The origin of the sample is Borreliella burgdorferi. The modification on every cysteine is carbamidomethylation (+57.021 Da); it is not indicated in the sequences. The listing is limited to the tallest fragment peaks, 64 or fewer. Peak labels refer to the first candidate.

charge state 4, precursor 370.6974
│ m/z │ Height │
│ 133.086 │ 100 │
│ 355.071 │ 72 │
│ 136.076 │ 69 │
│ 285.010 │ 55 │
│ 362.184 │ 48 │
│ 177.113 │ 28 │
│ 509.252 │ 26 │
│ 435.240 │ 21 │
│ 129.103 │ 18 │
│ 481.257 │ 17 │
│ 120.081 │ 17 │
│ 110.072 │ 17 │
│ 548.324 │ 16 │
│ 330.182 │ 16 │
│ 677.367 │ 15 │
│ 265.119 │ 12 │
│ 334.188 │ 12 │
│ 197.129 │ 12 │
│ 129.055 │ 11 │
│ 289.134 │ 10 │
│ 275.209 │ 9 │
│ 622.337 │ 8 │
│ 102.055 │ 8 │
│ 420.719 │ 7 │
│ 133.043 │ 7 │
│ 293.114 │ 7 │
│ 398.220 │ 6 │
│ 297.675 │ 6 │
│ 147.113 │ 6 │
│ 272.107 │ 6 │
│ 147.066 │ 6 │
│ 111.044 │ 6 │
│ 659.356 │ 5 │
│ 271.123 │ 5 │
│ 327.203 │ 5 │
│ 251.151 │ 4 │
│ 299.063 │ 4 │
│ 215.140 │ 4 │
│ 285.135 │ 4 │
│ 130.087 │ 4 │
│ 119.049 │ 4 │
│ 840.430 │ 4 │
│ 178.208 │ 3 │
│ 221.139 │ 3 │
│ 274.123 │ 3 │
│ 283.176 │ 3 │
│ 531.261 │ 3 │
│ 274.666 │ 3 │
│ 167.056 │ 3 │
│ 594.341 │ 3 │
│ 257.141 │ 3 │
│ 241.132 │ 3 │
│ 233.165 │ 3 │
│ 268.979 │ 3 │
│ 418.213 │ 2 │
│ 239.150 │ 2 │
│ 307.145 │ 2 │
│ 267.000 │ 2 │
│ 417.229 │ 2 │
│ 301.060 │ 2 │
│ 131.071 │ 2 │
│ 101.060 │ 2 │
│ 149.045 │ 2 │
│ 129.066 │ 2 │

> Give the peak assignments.
- 147.113: y1 +K
- 275.209: y2 +K
- 435.240: y3 +C
- 548.324: y4 +I
- 274.666: y4^2
- 677.367: y5 +E
- 840.430: y6 +Y
- 420.719: y6^2
- 129.103: y1-H2O
- 130.087: y1-NH3
- 417.229: y3-H2O
- 418.213: y3-NH3
- 659.356: y5-H2O
- 330.182: y5-H2O^2
- 362.184: b3-H2O
- 509.252: b4-H2O
- 622.337: b5-H2O
- 102.055: a1
- 215.140: a2
- 398.220: int. LHF
- 531.261: int. EICK
- 110.072: immonium H
- 120.081: immonium F
- 133.043: immonium C(cam)
- 136.076: immonium Y

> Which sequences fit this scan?
1. ELHFLYEICKK: confident

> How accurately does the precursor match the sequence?
Since the calculated m/z is 370.6971, the error works out to +0.9 ppm.